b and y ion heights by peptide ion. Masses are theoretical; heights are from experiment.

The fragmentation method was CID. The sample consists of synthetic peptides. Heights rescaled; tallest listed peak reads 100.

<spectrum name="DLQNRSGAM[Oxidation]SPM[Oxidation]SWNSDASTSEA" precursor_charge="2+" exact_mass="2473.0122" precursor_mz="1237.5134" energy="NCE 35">
<mz_values>471.220 494.209 627.321 704.303 714.353 767.305 771.374 797.343 842.411 854.364 881.348 897.880 989.447 990.912 1002.407 1034.428 1059.429 1067.428 1076.479 1084.952 1123.458 1154.460 1173.532 1180.000 1192.990 1301.495 1320.567 1398.548 1407.599 1485.580 1593.678 1632.615 1703.652 1707.721 1760.674 1847.706 1980.818</mz_values>
<intensity_values>2 4 20 1 20 4 11 3 25 2 14 5 72 37 5 2 26 25 100 15 21 18 4 7 2 2 30 54 8 33 49 9 6 26 11 11 14</intensity_values>
<label>"b4" "y5" "b5" "b13^2+" "b6" "y8" "b7" "b14^2+" "b8" "b15^2+" "y9" "b16^2+" "b9" "b18^2+" "y19^2+" "b19^2+" "y20^2+" "y10" "b10" "b20^2+" "y21^2+" "y11" "b11" "y22^2+" "b22^2+" "y12" "b12" "y13" "b13" "y14" "b14" "y15" "y16" "b15" "y17" "y18" "b18"</label>
</spectrum>

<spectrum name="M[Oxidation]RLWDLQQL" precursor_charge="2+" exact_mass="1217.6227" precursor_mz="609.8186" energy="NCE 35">
<mz_values>260.160 304.144 388.219 416.213 417.228 480.242 501.303 536.301 544.271 603.307 718.334 802.409 831.418 915.493 959.477 1087.535</mz_values>
<intensity_values>14 4 7 5 7 29 8 16 100 13 16 4 33 4 51 2</intensity_values>
<label>"y2" "b2" "y3" "b6^2+" "b3" "b7^2+" "y4" "y8^2+" "b8^2+" "b4" "b5" "y6" "b6" "y7" "b7" "b8"</label>
</spectrum>

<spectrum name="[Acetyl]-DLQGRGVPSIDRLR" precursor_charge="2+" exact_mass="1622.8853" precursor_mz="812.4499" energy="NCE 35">
<mz_values>288.203 384.704 444.304 612.310 613.360 669.331 725.394 733.931 768.400 856.500 1012.590 1180.596</mz_values>
<intensity_values>4 1 9 4 1 3 99 100 3 2 1 16</intensity_values>
<label>"y2" "b7^2+" "y3" "b5" "y11^2+" "b6" "b13^2+" "y13^2+" "b7" "y7" "y9" "b11"</label>
</spectrum>

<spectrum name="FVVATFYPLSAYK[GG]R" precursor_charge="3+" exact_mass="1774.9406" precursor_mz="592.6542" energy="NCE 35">
<mz_values>247.144 346.213 369.698 417.257 474.767 518.297 556.298 580.320 629.833 651.357 665.366 680.356 715.875 738.389 765.409 814.943 828.429 948.526 1111.589</mz_values>
<intensity_values>27 8 3 6 18 4 9 12 13 3 2 32 30 10 100 2 5 9 1</intensity_values>
<label>"b2" "b3" "y5^2+" "y2" "y7^2+" "b5" "y8^2+" "y3" "y9^2+" "y4" "b6" "y10^2+" "y11^2+" "y5" "y12^2+" "y13^2+" "b7" "y7" "y8"</label>
</spectrum>

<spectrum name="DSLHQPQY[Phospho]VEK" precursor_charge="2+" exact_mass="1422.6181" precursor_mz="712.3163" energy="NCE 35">
<mz_values>276.155 375.224 453.209 486.215 525.208 554.745 574.742 581.268 611.287 618.253 639.264 654.803 746.312 806.379 843.365 971.423 1049.409 1108.482 1148.477 1277.520</mz_values>
<intensity_values>3 5 19 3 6 38 1 45 10 5 1 36 1 4 100 5 9 6 9 12</intensity_values>
<label>"y2" "y3" "b4" "y7^2+" "b8^2+" "y8^2+" "b9^2+" "b5" "y9^2+" "y4" "b10^2+" "y10^2+" "y5" "b7" "y6" "y7" "b8" "y8" "b9" "b10"</label>
</spectrum>